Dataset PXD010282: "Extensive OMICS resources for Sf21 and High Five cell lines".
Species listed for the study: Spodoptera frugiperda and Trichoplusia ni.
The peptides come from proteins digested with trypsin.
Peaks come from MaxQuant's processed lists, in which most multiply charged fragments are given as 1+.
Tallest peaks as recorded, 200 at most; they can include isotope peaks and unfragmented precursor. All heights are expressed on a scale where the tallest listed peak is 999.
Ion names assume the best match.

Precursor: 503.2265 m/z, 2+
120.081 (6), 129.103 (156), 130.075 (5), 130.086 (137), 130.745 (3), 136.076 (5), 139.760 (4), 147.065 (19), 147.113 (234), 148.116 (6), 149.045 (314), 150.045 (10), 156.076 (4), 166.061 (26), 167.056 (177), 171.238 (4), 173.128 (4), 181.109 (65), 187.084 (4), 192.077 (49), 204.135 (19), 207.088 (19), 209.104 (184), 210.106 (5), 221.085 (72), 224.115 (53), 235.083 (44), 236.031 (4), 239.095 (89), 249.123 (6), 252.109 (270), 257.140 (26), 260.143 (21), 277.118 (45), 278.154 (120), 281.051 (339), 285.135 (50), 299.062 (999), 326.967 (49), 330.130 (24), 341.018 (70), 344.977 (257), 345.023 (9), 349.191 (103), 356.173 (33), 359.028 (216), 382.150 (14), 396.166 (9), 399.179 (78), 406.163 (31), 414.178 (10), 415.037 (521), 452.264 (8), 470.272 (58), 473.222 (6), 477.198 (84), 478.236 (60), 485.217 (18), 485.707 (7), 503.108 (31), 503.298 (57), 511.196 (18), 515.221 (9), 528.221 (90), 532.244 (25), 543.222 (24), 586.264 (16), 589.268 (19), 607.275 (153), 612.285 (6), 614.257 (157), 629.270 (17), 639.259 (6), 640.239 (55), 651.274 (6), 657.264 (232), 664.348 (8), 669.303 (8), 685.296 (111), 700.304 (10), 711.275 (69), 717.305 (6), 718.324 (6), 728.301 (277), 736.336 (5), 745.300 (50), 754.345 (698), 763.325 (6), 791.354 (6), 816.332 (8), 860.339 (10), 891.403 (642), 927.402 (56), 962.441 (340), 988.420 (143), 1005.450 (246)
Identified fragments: y1 +K at 147.113; y2 +M at 278.154; y3 +A at 349.191; y4 +E at 478.236; y5 +E at 607.275; y6 +F at 754.345; y7 +H at 891.403; b2 +(+43.01)-AH at 252.109; b3 +F at 399.179; b4 +E at 528.221; b5 +E at 657.264; b6 +A at 728.301; y1-H2O at 129.103; y1-NH3 at 130.086; y2-H2O at 260.143; y5-H2O at 589.268; y6-H2O at 736.336; b5-H2O at 639.259; a2 at 224.115; a5 at 629.270; a6 at 700.304; precursor at 1005.450; int. EEA at 330.130; int. HFE-H2O at 396.166; int. FEE at 406.163; int. HFE at 414.178; int. FEEA at 477.198; int. HFEE at 543.222; imm. F at 120.081; y1 M+1 at 148.116
Candidates, best first:
#1 (+43.01)-AHFEEAMK (90%)
PTMs: carbamylation on the N-terminus
Formula: C43H64N12O14S
Bond coverage: 7 of 7
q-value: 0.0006
Measured neutral mass: 1004.438 Da
Residues the ladder does not order: none